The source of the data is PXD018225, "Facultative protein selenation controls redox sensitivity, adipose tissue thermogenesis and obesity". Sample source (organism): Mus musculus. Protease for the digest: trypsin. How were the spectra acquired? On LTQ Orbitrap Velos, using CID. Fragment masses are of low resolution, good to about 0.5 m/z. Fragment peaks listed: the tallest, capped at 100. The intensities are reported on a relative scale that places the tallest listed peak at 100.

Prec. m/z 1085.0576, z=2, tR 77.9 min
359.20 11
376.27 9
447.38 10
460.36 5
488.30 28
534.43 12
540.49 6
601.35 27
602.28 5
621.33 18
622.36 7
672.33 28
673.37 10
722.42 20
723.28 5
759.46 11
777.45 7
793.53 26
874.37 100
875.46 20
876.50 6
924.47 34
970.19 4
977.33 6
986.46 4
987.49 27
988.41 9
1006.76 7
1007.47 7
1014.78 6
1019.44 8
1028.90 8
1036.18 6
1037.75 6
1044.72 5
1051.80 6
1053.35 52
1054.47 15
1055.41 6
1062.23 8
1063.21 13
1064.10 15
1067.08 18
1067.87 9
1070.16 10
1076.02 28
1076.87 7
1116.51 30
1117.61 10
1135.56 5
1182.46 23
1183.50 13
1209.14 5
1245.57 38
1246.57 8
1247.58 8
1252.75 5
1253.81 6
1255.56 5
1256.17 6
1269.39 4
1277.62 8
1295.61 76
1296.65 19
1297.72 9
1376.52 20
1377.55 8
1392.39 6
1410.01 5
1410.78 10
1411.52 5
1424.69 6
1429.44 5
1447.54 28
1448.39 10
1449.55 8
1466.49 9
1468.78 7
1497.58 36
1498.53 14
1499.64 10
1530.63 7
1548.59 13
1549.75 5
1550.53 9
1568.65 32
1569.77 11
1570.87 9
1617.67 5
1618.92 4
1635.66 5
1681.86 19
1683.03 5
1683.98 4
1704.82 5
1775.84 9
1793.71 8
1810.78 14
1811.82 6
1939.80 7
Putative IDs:
* [+229.1629]-EELASDLEEMATSSAK[+229.1629] - confident
PTMs: a TMT 6/10/11-plex tag on the N-terminus and a TMT 6/10/11-plex tag on K16
Chemical formula: C85[13C]8H155N19[15N]2O35S
Monoisotopic mass: 2168.0924 Da
Bond coverage: 15 of 15
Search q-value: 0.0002
Marked peaks: 359.20: b1 | 376.27: y1 | 447.38: y2 | 460.36: a2 | 488.30: b2 | 534.43: y3 | 601.35: b3 | 602.28: b3 M+1 | 621.33: y4 | 622.36: y4 M+1 | 672.33: b4 | 673.37: b4 M+1 | 722.42: y5 | 723.28: y5 M+1 | 759.46: b5 | 793.53: y6 | 874.37: b6 | 875.46: b6 M+1 | 924.47: y7 | 987.49: b7 | 988.41: b7 M+1 | 1053.35: y8 | 1054.47: y8 M+1 | 1076.02: prec-H2O^2 | 1116.51: b8 | 1117.61: b8 M+1 | 1182.46: y9 | 1183.50: y9 M+1 | 1245.57: b9 | 1246.57: b9 M+1 | 1277.62: y10-H2O | 1295.61: y10 | 1296.65: y10 M+1 | 1376.52: b10 | 1377.55: b10 M+1 | 1410.78: y11 | 1447.54: b11 | 1448.39: b11 M+1 | 1497.58: y12 | 1498.53: y12 M+1 | 1530.63: b12-H2O | 1548.59: b12 | 1549.75: b12 M+1 | 1568.65: y13 | 1569.77: y13 M+1 | 1617.67: b13-H2O | 1635.66: b13 | 1681.86: y14 | 1683.03: y14 M+1 | 1704.82: b14-H2O | 1775.84: b15-H2O | 1793.71: b15 | 1810.78: y15 | 1811.82: y15 M+1